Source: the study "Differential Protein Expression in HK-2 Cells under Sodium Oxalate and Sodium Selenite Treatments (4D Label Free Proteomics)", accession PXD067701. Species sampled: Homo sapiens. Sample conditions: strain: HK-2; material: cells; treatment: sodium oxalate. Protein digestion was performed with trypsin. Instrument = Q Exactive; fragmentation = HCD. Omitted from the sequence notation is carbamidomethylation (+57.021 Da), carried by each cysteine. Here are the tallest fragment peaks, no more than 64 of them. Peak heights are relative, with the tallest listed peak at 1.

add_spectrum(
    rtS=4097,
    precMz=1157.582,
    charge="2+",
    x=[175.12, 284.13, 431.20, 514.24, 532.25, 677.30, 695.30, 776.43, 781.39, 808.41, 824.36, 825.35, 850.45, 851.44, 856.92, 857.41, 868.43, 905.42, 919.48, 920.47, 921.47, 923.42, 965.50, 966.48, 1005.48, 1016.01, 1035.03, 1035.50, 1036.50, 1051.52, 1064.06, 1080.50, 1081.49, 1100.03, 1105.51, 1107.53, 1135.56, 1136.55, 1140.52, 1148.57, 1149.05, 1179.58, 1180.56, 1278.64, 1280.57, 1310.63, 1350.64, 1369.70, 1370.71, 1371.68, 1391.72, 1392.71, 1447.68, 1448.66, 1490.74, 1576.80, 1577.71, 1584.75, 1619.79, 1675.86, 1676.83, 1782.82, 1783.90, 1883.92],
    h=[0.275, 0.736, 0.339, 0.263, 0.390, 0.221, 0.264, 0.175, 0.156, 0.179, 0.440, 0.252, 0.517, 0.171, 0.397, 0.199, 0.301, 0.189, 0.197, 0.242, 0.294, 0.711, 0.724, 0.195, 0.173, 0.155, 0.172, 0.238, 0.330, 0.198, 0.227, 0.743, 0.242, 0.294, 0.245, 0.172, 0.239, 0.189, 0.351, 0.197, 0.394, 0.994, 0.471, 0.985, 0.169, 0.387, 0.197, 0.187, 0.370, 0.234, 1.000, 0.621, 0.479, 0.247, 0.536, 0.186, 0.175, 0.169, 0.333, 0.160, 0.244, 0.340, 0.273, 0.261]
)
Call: DPAFTYEVIVVDDGSKDQTSK (strong)
Chemical formula: C101H156N24O38
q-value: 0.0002
Protein match: Dolichyl-phosphate beta-glucosyltransferase (ALG5, Q9Y673)
Organism: Homo sapiens
Order not shown by the fragments: V11-K21
Fragment matches: y13 = 1391.72; y12 = 1278.64; b3 = 284.13; b8 = 923.42; y14 = 1490.74; precursor-17^2 = 1149.05; b5 = 532.25; b4 = 431.20; y15 = 1619.79; b9 = 1036.50; y20^2 = 1100.03; b6 = 695.30; y17 = 1883.92; b10 = 1135.56; b6-18 = 677.30; y19^2 = 1051.52; precursor-18^2 = 1148.57; b8-18 = 905.42; y18^2 = 1016.01